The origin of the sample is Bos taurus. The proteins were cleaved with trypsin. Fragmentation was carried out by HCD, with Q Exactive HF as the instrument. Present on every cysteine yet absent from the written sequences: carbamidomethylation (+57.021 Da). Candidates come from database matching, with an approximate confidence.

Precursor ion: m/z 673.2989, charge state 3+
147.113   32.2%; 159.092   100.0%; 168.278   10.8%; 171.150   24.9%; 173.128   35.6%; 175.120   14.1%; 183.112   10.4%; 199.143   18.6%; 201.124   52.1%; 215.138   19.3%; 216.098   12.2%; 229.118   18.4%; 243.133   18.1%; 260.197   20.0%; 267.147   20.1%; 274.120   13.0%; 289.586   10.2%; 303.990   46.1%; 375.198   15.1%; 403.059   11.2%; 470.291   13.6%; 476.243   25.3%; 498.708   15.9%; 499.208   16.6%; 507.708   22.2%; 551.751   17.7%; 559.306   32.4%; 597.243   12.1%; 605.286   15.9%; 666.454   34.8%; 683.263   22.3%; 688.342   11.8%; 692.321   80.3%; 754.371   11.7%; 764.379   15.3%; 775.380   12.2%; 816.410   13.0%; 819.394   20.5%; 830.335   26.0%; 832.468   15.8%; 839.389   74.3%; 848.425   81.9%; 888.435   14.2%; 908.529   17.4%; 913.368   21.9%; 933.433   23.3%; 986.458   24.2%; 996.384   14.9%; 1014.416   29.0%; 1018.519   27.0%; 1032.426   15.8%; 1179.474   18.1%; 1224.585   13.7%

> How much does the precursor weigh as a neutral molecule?
2016.875 Da, where the mass equals 3 times (m/z − 1.00728).

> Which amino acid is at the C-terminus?
K, that is, lysine.

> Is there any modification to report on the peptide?
No, nothing to report.

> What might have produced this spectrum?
{"IHDDDSFTTFFSETGNGK": 0.98}

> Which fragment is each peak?
y7 692.321 | y8 839.389 | y1 147.113 | b9-H2O 1014.416 | b7 830.335 | y5 476.243 | y9 986.458 | b6 683.263 | b9-H2O²⁺ 507.708 | b8-H2O 913.368 | y6 605.286 | b9 1032.426 | y4 375.198

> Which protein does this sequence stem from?
Tubulin alpha-8 chain (TUBA8, Q2HJB8), residues 43 to 60.

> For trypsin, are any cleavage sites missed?
Missed sites: 0.

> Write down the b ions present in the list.
b6, b7 and b9.

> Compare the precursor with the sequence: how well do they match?
We calculate m/z 673.2973, so the error is +2.4 ppm.